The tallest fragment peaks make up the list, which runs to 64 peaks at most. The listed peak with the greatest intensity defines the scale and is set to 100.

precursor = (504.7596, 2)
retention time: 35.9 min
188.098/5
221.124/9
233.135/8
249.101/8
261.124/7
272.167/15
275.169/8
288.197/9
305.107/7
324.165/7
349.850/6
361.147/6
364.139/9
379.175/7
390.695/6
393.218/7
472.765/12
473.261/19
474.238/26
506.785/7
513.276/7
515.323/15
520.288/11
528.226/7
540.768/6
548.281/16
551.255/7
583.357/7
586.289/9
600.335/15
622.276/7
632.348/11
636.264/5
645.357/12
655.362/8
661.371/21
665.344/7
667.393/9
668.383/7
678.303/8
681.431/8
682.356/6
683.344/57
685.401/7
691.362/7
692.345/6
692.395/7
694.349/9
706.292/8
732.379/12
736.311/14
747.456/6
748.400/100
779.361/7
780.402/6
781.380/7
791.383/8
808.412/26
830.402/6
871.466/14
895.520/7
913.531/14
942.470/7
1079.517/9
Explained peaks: y6 at 748.40 | int. ISLC(cam) at 474.24 | y5 at 661.37 | y4 at 548.28 | precursor-CH4SO^2+ at 472.77 | y2 at 275.17 | b2 at 261.12
Suggested sequence: M(ox)ISLC(cam)LQK
ID confidence: 95%
Close rivals: none found
Elemental formula: C42H77N11O13S2
Monoisotopic mass: 1007.5144 Da
Precursor error: -9.6 ppm
Backbone bonds with an ion: 4 of 7
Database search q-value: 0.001
From protein: Serine/threonine-protein kinase OSR1 (OXSR1, O95747)
Organism: Homo sapiens
Neutral mass: 1007.505 Da

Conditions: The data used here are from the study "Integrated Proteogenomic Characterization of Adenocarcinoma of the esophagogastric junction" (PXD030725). The sample was obtained from Homo sapiens. The protease used was trypsin. Measured on autoflex.